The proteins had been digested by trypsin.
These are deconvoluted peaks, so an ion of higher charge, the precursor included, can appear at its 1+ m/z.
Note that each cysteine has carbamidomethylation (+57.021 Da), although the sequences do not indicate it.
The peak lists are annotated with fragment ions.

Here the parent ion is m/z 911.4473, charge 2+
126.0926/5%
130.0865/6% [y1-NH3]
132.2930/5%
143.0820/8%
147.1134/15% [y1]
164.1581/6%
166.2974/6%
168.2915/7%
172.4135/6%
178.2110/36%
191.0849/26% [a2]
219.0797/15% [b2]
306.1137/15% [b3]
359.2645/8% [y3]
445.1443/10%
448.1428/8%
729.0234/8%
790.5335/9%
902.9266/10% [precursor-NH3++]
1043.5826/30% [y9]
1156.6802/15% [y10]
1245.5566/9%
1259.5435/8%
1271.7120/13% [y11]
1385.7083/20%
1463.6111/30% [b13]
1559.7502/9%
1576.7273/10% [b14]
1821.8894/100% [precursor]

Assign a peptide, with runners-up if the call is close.
SMSMNDINALRDDLVK, 99%

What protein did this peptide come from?
Targeting protein for Xklp2-like (LOC113491904, A0A7E5V9E8, Trichoplusia ni), residues 54 to 69.

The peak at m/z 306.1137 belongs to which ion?
m/z 306.1137 is assigned as b3, that is, the first 3 residues (SMS), charge 1+.